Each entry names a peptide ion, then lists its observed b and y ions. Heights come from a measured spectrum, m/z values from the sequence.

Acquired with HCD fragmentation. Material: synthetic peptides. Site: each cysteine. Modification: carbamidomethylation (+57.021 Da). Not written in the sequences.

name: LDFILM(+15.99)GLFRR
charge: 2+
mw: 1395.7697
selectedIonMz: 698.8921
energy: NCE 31
productMz: [175.1190,229.1183,376.1867,489.2708,584.8366,602.3548,648.3940,908.5135,1066.5642,1222.6653]
RelativeIntensity: [0.389,0.119,0.281,0.096,1.000,0.050,0.104,0.057,0.264,0.057]
assignment: ["y1","b2","b3","b4","y9 2+","b5","y5","y7","b9","b10"]

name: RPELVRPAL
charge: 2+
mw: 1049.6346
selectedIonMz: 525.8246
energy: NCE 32
productMz: [132.1019,203.1390,254.1611,298.1818,300.1918,376.2323,383.2037,424.7587,447.7740,456.2929,460.2773,555.3613,595.3562,668.4454,751.4573,797.4880,894.5407]
RelativeIntensity: [0.090,0.023,0.165,0.025,0.338,0.674,0.168,0.022,0.272,0.039,0.242,0.079,0.221,0.318,0.068,0.223,1.000]
assignment: ["y1","y2","b2","b5 2+","y3","b6 2+","b3","b7 2+","y8 2+","y4","b8 2+","y5","b5","y6","b6","y7","y8"]

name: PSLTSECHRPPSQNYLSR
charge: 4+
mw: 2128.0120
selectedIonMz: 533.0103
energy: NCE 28
productMz: [175.1190,185.0921,262.1510,269.6528,298.1761,326.6743,375.2350,389.1855,399.2238,450.5471,452.2373,456.6976,486.2558,493.2333,505.5809,531.2476,534.7482,538.2984,548.5951,577.6058,583.2746,585.6020,609.3229,611.2883,615.2985,623.2967,648.9830,652.3413,675.3170,677.8524,677.9937,739.3463,757.8677,780.3999,796.3677,822.3890,865.9050,867.4319,916.4288]
RelativeIntensity: [0.053,0.152,0.118,0.019,0.039,0.012,0.333,0.031,0.042,0.042,0.093,0.023,0.016,0.145,0.243,0.340,0.082,0.222,0.018,0.078,0.022,0.051,0.178,0.310,0.059,0.019,0.507,0.192,0.092,0.262,1.000,0.064,0.123,0.035,0.159,0.035,0.075,0.028,0.082]
assignment: ["y1","b2","y2","y4 2+","b3","y5 2+","y3","b10 3+","b4","b12 3+","y11 3+","b8 2+","b5","b13 3+","y12 3+","b14 3+","b9 2+","y4","y13 3+","y14 3+","b10 2+","b15 3+","y10 2+","y15 3+","b6","b16 3+","y16 3+","y5","b12 2+","y11 2+","y17 3+","b13 2+","y12 2+","y6","b14 2+","y13 2+","y14 2+","y7","y15 2+"]

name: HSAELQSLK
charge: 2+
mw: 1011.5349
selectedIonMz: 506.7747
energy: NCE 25
productMz: [147.1128,225.0982,260.1969,296.1353,333.6639,347.2289,377.1799,425.1779,475.2875,538.2620,588.3715,666.3206,717.4141,753.3526,788.4512,866.4366,875.4833]
RelativeIntensity: [0.252,0.604,0.091,0.053,0.042,0.146,0.075,0.083,0.049,0.073,0.113,0.109,0.110,0.168,0.657,0.156,1.000]
assignment: ["y1","b2","y2","b3","b6 2+","y3","b7 2+","b4","y4","b5","y5","b6","y6","b7","y7","b8","y8"]

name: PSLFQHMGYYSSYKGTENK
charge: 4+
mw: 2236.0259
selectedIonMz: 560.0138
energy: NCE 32
productMz: [147.1128,185.0921,261.1557,298.1761,355.6847,445.2445,449.7156,507.2485,531.2473,548.2675,555.5840,573.3031,588.7802,647.2930,676.3624,684.9877,698.8226,710.3621,713.9984,764.3428,832.8723,839.4258,898.4240,926.4578,970.4358,1013.4898,1061.4873,1396.6379,1398.6147]
RelativeIntensity: [0.688,0.522,0.723,0.235,0.411,0.187,0.127,0.145,0.363,1.000,0.147,0.393,0.280,0.442,0.383,0.213,0.664,0.355,0.605,0.351,0.344,0.265,0.130,0.384,0.112,0.412,0.198,0.174,0.125]
assignment: ["y1","b2","y2","b3","b6 2+","b4","b8 2+","y9 2+","b9 2+","y5","y14 3+","b5","y10 2+","y16 3+","y6","y17 3+","y12 2+","b6","y18 3+","y13 2+","y14 2+","y7","b8","y8","y16 2+","y9","b9","y12","b12"]

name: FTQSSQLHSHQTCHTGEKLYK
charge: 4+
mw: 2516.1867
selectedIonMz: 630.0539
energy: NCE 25
productMz: [147.1128,249.1234,377.1819,594.2655,656.3232,685.3339,714.3446,737.4192,751.3644,757.0308,790.7134,791.0343,863.4099,1071.0133]
RelativeIntensity: [0.059,0.387,0.053,0.055,0.072,0.152,0.754,0.042,0.676,1.000,0.458,0.443,0.064,0.061]
assignment: ["y1","b2","b3","b15 3+","y16 3+","y17 3+","y18 3+","y6","y12 2+","y19 3+","y20 3+","b20 3+","y14 2+","y18 2+"]

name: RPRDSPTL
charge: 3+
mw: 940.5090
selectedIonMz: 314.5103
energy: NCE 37
productMz: [132.1019,205.6348,254.1611,263.1483,306.6642,355.1906,525.2892]
RelativeIntensity: [0.163,0.086,0.079,1.000,0.133,0.018,0.056]
assignment: ["y1","b3 2+","b2","b4 2+","b5 2+","b6 2+","b4"]